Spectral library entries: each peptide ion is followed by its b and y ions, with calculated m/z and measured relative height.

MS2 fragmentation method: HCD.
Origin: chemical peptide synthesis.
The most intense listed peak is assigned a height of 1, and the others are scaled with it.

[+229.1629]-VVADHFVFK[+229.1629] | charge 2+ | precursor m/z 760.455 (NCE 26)
329.239 (I=0.440) b1
376.276 (I=0.330) y1
428.307 (I=0.240) b2
499.344 (I=0.170) b3
523.344 (I=0.370) y2
596.340 (I=0.070) y8^2+
614.371 (I=1.000) b4
622.413 (I=0.320) y3
751.430 (I=0.710) b5
769.481 (I=0.240) y4
898.498 (I=0.270) b6
906.540 (I=0.760) y5
997.567 (I=0.250) b7
1021.567 (I=0.180) y6
1092.604 (I=0.260) y7
1144.635 (I=0.110) b8
1191.672 (I=0.350) y8

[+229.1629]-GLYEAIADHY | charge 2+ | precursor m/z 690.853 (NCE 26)
319.140 (I=0.300) y2
400.276 (I=0.020) b2
434.167 (I=0.110) y3
505.204 (I=0.110) y4
563.339 (I=0.030) b3
600.317 (I=0.660) b9^2+
689.325 (I=0.060) y6
692.382 (I=0.120) b4
763.419 (I=0.240) b5
876.503 (I=0.280) b6
947.540 (I=0.250) b7
1062.567 (I=1.000) b8

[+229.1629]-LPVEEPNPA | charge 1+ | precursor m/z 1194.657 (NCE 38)
187.108 (I=0.360) y2
301.151 (I=0.050) y3
343.254 (I=1.000) b1
398.203 (I=0.090) y4
440.307 (I=0.170) b2
539.375 (I=0.190) b3
668.418 (I=0.380) b4
797.461 (I=0.220) b5
852.410 (I=0.010) y8
894.513 (I=0.030) b6
1008.556 (I=0.030) b7